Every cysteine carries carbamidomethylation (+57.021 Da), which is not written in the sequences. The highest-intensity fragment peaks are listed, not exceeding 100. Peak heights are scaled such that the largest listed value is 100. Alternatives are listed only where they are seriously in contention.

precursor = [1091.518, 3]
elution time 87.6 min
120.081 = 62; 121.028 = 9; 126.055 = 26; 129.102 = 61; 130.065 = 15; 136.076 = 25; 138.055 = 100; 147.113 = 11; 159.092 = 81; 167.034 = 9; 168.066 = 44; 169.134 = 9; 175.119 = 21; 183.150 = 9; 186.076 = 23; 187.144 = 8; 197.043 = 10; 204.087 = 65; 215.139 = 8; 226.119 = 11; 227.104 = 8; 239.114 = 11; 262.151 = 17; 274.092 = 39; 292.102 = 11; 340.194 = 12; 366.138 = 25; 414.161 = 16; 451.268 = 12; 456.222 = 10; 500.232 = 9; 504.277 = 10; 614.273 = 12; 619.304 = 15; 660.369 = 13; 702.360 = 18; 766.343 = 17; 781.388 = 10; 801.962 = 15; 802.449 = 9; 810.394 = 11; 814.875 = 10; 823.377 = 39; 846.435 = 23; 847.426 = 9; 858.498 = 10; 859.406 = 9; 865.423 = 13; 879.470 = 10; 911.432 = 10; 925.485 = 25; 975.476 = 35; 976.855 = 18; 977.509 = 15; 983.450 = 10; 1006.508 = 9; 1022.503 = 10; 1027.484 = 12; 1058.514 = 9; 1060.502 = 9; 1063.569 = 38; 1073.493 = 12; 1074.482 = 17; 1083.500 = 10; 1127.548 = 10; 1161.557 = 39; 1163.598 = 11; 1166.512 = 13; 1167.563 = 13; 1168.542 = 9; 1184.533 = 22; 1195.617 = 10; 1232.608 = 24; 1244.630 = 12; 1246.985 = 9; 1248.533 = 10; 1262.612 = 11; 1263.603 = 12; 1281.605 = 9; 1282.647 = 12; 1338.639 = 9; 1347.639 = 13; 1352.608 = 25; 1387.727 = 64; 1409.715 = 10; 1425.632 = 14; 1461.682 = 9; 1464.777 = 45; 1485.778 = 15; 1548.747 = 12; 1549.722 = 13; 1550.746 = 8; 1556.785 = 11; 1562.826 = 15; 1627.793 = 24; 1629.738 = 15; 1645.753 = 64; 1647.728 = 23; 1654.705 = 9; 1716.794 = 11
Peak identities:
175.119: y1 +R
504.277: y4 +ETV
619.304: y5 +D
846.435: y7 +NL
975.476: y8 +E
1232.608: y10 +AW
1347.639: y11 +D
1461.682: y12 +N
1645.753: y14 +PS
823.377: y14++
1716.794: y15 +A
1161.557: b11
1262.612: b12 +T
1409.715: b13 +F
1556.785: b14 +F
1627.793: b15 +A
1549.722: b28++
766.343: y13-NH3++
814.875: y14-NH3++
1244.630: b12-H2O
414.161: int. PSND
120.081: Imm-F
136.076: Imm-Y
159.092: Imm-W
Leading candidate: LKPEIEGSGSYTFFAPSNDAWENLDETVR (90%)
Mods: none
Share of listed intensity explained: 31%
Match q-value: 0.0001
Protein match: Periostin (postnb, A0A8C4I9T9)
Location: 120-148
Species: Dicentrarchus labrax

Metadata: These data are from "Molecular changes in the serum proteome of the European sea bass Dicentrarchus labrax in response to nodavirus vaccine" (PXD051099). The sample is from Dicentrarchus labrax. Experimental condition: material: blood serum. Digest: trypsin. Source instrument: Orbitrap Exploris 480.